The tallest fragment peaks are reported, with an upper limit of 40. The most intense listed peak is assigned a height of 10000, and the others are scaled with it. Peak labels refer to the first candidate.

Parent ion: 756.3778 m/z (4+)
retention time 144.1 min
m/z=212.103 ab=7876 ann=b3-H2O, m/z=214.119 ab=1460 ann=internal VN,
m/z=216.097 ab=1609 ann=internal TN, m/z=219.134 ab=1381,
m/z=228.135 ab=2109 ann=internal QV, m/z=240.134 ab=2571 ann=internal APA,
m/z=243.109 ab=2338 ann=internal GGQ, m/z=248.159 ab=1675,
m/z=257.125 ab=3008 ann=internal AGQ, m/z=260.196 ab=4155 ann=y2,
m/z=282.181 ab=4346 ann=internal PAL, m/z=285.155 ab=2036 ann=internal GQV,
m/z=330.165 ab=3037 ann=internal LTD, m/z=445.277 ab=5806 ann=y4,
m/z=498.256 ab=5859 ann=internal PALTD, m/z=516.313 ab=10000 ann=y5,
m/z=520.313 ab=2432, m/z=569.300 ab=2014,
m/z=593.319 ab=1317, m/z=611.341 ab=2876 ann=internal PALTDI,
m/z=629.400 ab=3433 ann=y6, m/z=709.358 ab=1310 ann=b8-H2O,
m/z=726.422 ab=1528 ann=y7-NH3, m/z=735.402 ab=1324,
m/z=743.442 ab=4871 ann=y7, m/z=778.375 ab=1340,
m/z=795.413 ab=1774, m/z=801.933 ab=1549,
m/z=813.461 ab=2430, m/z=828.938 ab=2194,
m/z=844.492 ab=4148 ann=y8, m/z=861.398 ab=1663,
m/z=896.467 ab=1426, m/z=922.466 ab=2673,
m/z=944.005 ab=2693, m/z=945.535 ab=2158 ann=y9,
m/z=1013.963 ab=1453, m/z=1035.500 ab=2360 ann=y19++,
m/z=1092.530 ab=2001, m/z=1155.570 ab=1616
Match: GTAPALTDILGGQVNLMC[Carbamidomethyl]DQTTNIAGQLK, carrying a sodium ion in place of a proton (+21.982 Da) at an undetermined site
ID confidence: low, 40%
Other candidates: n/a
Measured neutral mass: 3021.482 Da

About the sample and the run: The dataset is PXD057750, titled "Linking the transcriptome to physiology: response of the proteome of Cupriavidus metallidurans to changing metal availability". Sample organism: Cupriavidus metallidurans CH34. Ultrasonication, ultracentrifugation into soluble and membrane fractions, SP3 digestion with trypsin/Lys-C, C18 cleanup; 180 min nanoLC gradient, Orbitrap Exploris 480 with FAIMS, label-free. Proteins were subjected to digestion with trypsin. Fragment spectra were generated by HCD and measured on Orbitrap Exploris 480.